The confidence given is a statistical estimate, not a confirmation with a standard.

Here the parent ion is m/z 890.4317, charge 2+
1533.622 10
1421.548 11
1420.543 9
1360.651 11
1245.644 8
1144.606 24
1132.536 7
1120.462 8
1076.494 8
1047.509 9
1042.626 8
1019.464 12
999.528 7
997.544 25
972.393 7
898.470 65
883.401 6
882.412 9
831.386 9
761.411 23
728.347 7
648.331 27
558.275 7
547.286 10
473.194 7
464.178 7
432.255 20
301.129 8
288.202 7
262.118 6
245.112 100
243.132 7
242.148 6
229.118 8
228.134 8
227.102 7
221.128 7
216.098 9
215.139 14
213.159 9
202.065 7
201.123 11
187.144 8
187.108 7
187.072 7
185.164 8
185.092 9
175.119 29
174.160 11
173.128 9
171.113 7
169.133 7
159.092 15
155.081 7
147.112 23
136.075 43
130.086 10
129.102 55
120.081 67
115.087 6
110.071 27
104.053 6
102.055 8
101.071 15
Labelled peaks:
* 175.119 = y1
* 432.255 = y4
* 547.286 = y5
* 648.331 = y6
* 761.411 = y7
* 898.470 = y8
* 997.544 = y9
* 1144.606 = y10
* 1245.644 = y11
* 882.412 = b8
* 1019.464 = b9
* 1132.536 = b10
* 464.178 = internal SFND
* 110.071 = immonium H
* 120.081 = immonium F
Interpretation: ASFNDTFVHITDISGR
Probability: 99%
Modifications: none; Elemental formula: C78H118N22O26; Intensity explained: 37%; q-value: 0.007; Neutral mass: 1778.849 Da

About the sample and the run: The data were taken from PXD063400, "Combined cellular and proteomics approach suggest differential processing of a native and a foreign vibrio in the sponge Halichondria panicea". Recorded for this sample: organism: Halichondria panicea; material: dissociated sponge cells. Enzyme used for proteolysis: trypsin. Data were collected with HCD fragmentation on Q Exactive Plus.